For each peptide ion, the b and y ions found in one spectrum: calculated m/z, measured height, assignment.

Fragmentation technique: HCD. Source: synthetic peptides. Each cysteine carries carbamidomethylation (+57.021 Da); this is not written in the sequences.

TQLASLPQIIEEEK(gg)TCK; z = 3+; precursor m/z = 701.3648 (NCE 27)
147.113/40 (y1)
230.114/689 (b2)
307.143/40 (y2)
343.198/190 (b3)
408.191/80 (y3)
414.235/60 (b4)
501.267/20 (b5)
519.232/20 (y7^2)
575.774/40 (y8^2)
614.351/90 (b6)
632.316/30 (y9^2)
650.329/70 (y4)
696.345/20 (y10^2)
744.872/999 (y11^2)
779.372/90 (y5)
801.414/110 (y12^2)
839.462/100 (b8)
844.930/90 (y13^2)
880.448/190 (y14^2)
908.414/150 (y6)
936.990/280 (y15^2)
952.546/30 (b9)
1037.457/340 (y7)
1150.541/320 (y8)
1263.625/120 (y9)
1391.683/20 (y10)
1488.736/210 (y11)

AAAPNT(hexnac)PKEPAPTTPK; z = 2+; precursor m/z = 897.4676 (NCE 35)
143.081/160 (b2)
147.113/130 (y1)
214.119/60 (b3)
244.166/999 (y2)
345.213/170 (y3)
533.301/40 (y10^2)
543.314/330 (y5)
711.404/470 (y7)
840.446/130 (y8)
1065.594/859 (y10)

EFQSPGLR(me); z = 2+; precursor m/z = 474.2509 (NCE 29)
189.135/120 (y1)
228.650/200 (y4^2)
272.166/20 (y5^2)
277.118/60 (b2)
302.219/30 (y2)
359.240/120 (y3)
405.177/40 (b3)
456.293/999 (y4)
543.325/849 (y5)
671.383/320 (y6)

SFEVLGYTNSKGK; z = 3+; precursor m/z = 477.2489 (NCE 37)
147.113/100 (y1)
204.134/340 (y2)
235.108/679 (b2)
317.680/80 (y6^2)
332.229/210 (y3)
364.150/340 (b3)
399.211/130 (y7^2)
419.261/300 (y4)
427.722/120 (y8^2)
463.219/60 (b4)
484.264/140 (y9^2)
533.304/390 (y5)
634.352/709 (y6)
797.415/260 (y7)
854.437/999 (y8)
967.521/320 (y9)

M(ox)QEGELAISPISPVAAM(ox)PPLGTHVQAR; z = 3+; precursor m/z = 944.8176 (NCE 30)
175.119/60 (y1)
246.156/20 (y2)
276.101/150 (b2)
374.215/70 (y3)
405.144/130 (b3)
462.165/30 (b4)
473.283/30 (y4)
489.778/40 (y9^2)
538.304/460 (y10^2)
591.208/100 (b5)
610.342/20 (y5)
611.822/20 (y11^2)
682.859/20 (y13^2)
704.292/70 (b6)
768.411/100 (y7)
775.329/100 (b7)
780.919/80 (y15^2)
824.435/60 (y16^2)
888.413/90 (b8)
929.504/100 (y18^2)
973.020/80 (y19^2)
975.445/100 (b9)
978.548/150 (y9)
1075.601/999 (y10)
1185.582/20 (b11)
1222.636/110 (y11)
1293.673/70 (y12)
1364.710/60 (y13)
1560.832/30 (y15)

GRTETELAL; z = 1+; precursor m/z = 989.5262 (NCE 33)
203.139/59 (y2)
214.130/294 (b2)
315.178/147 (b3)
444.220/529 (b4)
545.268/118 (b5)
674.310/999 (b6)
787.394/323 (b7)
858.432/470 (b8)

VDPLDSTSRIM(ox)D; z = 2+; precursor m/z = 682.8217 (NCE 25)
215.103/40 (b2)
281.080/40 (y2)
312.155/30 (b3)
394.164/20 (y3)
425.239/20 (b4)
540.266/20 (b5)
550.265/10 (y4)
575.774/999 (y10^2)
616.303/20 (b11^2)
633.288/50 (y11^2)
637.297/30 (y5)
738.345/30 (y6)
825.377/70 (y7)
940.404/120 (y8)
971.479/10 (b9)
1053.488/30 (y9)
1084.563/20 (b10)
1150.541/40 (y10)

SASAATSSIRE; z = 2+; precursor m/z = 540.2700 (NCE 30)
159.076/639 (b2)
246.108/240 (b3)
317.146/130 (b4)
346.682/30 (y6^2)
382.201/10 (y7^2)
388.183/110 (b5)
461.235/40 (y9^2)
489.230/20 (b6)
504.278/170 (y4)
591.310/500 (y5)
692.357/999 (y6)
763.394/899 (y7)
834.432/350 (y8)
921.464/579 (y9)

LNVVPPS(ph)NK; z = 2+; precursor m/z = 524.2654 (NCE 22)
147.113/40 (y1)
228.134/280 (b2)
327.203/430 (b3)
426.271/999 (b4)
467.723/10 (y8^2)
525.207/20 (y4)
622.260/699 (y5)
721.328/190 (y6)
820.396/130 (y7)

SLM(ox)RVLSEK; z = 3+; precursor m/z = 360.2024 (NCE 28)
147.113/749 (y1)
201.123/200 (b2)
252.634/90 (b4^2)
276.155/120 (y2)
288.174/200 (y5^2)
363.187/290 (y3)
366.224/90 (y6^2)
439.742/999 (y7^2)
476.271/150 (y4)
496.284/230 (y8^2)
504.260/90 (b4)
575.340/110 (y5)
603.328/160 (b5)
716.412/50 (b6)

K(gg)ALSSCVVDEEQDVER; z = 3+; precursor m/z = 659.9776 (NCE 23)
175.119/70 (y1)
304.162/130 (y2)
314.182/30 (b2)
323.661/30 (y5^2)
381.184/80 (b6^2)
403.230/60 (y3)
427.266/60 (b3)
430.718/270 (b7^2)
452.704/50 (y7^2)
480.253/180 (b8^2)
510.217/120 (y8^2)
514.298/40 (b4)
518.257/160 (y4)
537.766/130 (b9^2)
559.752/160 (y9^2)
601.330/40 (b5)
602.287/100 (b10^2)
609.286/40 (y10^2)
646.315/320 (y5)
666.809/80 (b11^2)
730.838/40 (b12^2)
761.361/350 (b6)
775.358/310 (y6)
788.351/100 (b13^2)
860.429/839 (b7)
904.401/260 (y7)
959.498/270 (b8)
1019.428/999 (y8)
1074.525/120 (b9)
1118.496/360 (y9)
1203.567/50 (b10)

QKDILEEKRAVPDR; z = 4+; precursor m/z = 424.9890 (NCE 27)
175.119/149 (y1)
194.103/67 (y3^2)
281.172/40 (y7^3)
290.146/13 (y2)
324.186/175 (y8^3)
357.206/27 (y6^2)
367.200/40 (y9^3)
372.188/40 (b3)
387.199/257 (y3)
404.895/149 (y10^3)
442.589/95 (y11^3)
480.932/189 (y12^3)
485.272/40 (b4)
485.775/446 (y8^2)
523.630/81 (y13^3)
550.296/999 (y9^2)
557.304/13 (y5)
606.838/203 (y10^2)
713.405/13 (y6)
720.894/13 (y12^2)

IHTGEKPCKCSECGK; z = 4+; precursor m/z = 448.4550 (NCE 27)
147.113/26 (y1)
204.134/65 (y2)
251.150/830 (b2)
352.198/78 (b3)
364.165/143 (y3)
375.821/234 (y9^3)
418.519/117 (y10^3)
480.541/130 (y12^3)
514.223/999 (y13^3)
538.262/182 (b5)
548.902/65 (b14^3)
559.910/506 (y14^3)
563.228/675 (y9^2)
580.240/221 (y5)
627.275/182 (y10^2)
691.797/78 (y11^2)
720.307/143 (y12^2)
740.270/130 (y6)
770.831/52 (y13^2)
868.365/65 (y7)

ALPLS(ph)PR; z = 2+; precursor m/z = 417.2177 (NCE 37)
175.119/290 (y1)
185.128/110 (b2)
272.172/999 (y2)
325.157/290 (y5^2)
439.170/90 (y3)
552.254/60 (y4)
649.307/60 (y5)